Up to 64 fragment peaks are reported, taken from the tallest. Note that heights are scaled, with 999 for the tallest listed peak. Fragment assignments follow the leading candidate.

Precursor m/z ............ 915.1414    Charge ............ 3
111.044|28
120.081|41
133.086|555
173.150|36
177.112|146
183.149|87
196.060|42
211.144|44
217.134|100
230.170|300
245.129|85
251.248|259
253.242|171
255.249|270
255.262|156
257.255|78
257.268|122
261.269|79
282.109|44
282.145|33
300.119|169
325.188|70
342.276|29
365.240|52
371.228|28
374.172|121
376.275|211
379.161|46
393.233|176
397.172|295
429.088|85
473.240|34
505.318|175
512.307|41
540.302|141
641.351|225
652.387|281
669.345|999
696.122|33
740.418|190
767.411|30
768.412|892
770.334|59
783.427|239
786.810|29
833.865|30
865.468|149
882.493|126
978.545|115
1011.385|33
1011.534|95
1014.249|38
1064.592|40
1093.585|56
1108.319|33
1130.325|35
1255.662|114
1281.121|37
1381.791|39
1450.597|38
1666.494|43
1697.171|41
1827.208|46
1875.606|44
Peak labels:
376.275: y1
505.318: y2
652.387: y3
783.427: y4
882.493: y5
1011.534: y6
1255.662: y8
393.233: b1
540.302: b2
669.345: b3
768.412: b4
865.468: b5
978.545: b6
365.240: a1
512.307: a2
641.351: a3
740.418: a4
183.149: int. PI-CO
211.144: int. PI
217.134: int. PF-CO
245.129: int. PF
282.109: int. PSD-H2O
282.145: int. PPS
300.119: int. PSD
325.188: int. PIN
374.172: int. PFE
397.172: int. PPSD
473.240: int. FEVP
120.081: F immonium
230.170: whole tag
Interpretation: [TMT6plex]-YFEVPINPPSDPFEVMFEK[TMT6plex] 99%
Molecular formula: C125[13C]8H193N23[15N]2O35S | Precursor mass error: +0.1 ppm | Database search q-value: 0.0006 | Protein: Glutathione S-transferase kappa (A0A3Q2C6M4) | Position in protein: 75-93

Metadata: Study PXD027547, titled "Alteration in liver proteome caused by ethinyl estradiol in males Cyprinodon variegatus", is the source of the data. This one is from Cyprinodon variegatus. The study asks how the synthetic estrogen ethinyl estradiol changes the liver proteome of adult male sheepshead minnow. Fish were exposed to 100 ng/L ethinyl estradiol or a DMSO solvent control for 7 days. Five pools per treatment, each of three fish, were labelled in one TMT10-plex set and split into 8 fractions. Sample details: run type: fraction series; material: liver; sex: male; TMT mix: 5 ethinyl estradiol 100 ng/L pools and 5 solvent control (DMSO) pools; time: 7 days exposure. Cleaved with trypsin. Spectrometer: LTQ Orbitrap Elite.